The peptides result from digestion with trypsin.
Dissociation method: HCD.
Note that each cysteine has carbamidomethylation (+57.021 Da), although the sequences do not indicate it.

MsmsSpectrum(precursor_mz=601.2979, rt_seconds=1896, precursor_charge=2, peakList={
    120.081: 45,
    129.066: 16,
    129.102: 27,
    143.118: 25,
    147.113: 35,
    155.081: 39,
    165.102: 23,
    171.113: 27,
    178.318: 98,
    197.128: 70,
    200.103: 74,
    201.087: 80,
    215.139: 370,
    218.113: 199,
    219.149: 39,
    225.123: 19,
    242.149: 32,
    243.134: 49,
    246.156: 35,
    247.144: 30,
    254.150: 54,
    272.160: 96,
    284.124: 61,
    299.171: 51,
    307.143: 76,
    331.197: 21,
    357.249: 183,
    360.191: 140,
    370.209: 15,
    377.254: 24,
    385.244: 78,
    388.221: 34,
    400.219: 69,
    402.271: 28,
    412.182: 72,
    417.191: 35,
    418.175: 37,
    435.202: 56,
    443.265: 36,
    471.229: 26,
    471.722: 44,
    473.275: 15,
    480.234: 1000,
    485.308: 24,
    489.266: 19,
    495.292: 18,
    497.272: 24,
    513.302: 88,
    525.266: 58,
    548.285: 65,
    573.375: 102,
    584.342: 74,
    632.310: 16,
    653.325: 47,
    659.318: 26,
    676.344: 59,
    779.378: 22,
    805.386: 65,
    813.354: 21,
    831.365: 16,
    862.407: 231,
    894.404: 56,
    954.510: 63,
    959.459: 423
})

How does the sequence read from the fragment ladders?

The precursor sits at m/z 601.2979 with charge 2+, so the neutral mass is 1200.581 Da.

y fragments, read from the C-terminus, starting with one water and one proton (19.018):
y1 147.113: +128.095 = K
y2 307.143: +160.030 = C(+57.02)
y3 435.202: +128.059 = Q
y4 548.285: +113.083 = L/I
y5 676.344: +128.059 = Q
y6 805.386: +129.042 = E
y7 862.407: +57.021 = G
y8 959.459: +97.052 = P
From: last y ion; to: whole peptide (MH+); difference: 242.13 = tentatively E + L/I, or K + N, order unknown

Result: [242.13 Da]PGEQLQCK, incomplete where a mass is shown. L stands for leucine or isoleucine, which have the same mass.

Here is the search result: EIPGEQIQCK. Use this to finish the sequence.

242.13 Da is EI, whose residues add up to 242.127.
Peptide mass: 1200.581 Da (calculated).

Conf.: very strong
Explained peaks:
147.113 y1
307.143 y2
435.202 y3
548.285 y4
676.344 y5
805.386 y6
862.407 y7
959.459 y8
480.234 y8++
243.134 b2
129.102 y1-H2O
417.191 y3-H2O
418.175 y3-NH3
659.318 y5-NH3
471.229 y8-H2O++
471.722 y8-NH3++
225.123 b2-H2O
215.139 a2
155.081 int PG
242.149 int QI
284.124 int PGE
370.209 int QIQ
412.182 int PGEQ
525.266 int PGEQI
653.325 int PGEQIQ